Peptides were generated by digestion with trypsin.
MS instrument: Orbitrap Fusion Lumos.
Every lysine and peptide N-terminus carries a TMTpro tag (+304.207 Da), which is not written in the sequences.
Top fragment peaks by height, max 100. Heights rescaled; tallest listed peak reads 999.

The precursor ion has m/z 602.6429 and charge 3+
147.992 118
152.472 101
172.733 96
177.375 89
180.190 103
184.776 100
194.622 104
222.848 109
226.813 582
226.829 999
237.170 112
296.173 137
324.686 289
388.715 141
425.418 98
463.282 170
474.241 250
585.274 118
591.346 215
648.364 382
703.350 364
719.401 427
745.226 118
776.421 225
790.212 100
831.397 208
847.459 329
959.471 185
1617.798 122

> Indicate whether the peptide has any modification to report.
Modifications to report: none.

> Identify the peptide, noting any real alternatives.
SAQGAGAQQTQGGGQR
Estimated probability: 99%

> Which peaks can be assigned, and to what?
{"b_2": 463.282, "y_5": 474.241, "y_6-NH3": 585.274, "b_3": 591.346, "b_4": 648.364, "y_7": 703.350, "b_5": 719.401, "b_6": 776.421, "y_8": 831.397, "b_7": 847.459, "y_9": 959.471}

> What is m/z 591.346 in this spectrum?
That's b_3 at m/z 591.346, in other words the first 3 residues (SAQ), charge 1+.